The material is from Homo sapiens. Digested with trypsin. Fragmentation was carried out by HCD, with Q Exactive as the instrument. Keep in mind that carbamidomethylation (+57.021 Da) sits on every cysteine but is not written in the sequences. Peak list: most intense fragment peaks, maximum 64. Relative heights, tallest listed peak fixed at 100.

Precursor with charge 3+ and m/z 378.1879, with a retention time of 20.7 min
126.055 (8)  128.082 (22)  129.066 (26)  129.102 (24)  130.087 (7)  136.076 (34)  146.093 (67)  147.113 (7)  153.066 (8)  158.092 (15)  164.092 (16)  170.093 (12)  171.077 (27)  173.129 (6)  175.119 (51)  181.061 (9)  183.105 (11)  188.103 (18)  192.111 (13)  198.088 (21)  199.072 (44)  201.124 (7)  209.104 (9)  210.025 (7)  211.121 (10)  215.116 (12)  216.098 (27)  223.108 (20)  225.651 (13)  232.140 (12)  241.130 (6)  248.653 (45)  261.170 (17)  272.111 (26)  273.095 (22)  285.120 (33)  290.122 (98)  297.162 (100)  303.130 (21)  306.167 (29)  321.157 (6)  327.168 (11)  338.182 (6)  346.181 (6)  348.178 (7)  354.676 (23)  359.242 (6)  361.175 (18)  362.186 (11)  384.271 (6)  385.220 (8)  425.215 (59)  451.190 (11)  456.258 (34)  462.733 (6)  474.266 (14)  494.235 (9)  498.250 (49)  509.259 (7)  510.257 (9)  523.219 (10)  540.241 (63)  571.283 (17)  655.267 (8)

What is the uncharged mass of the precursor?
Subtract 1.00728 from the m/z and multiply the result by 3: 1131.542 Da.

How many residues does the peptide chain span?
It contains 9 residues.

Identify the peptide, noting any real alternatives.
HARLN[Deamidated]DSYR (0.99)

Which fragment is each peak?
- 175.12: y1+ +R
- 338.18: y2+ +Y
- 425.22: y3+ +S
- 540.24: y4+ +D
- 655.27: y5+ +N[Deamidated]
- 462.73: y7++ +RL
- 498.25: y8++ +A
- 209.10: b2+ +HA
- 183.11: b3++ +R
- 297.16: b5++ +LN[Deamidated]
- 354.68: b6++ +D
- 158.09: y1-NH3+
- 321.16: y2-NH3+
- 523.22: y4-NH3+
- 348.18: b3-NH3+
- 385.22: int. RLN[Deamidated]
- 456.26: int. ARLN[Deamidated]
- 136.08: imm(Y)

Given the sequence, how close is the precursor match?
Error in ppm: -0.2 (calculated m/z 378.1880).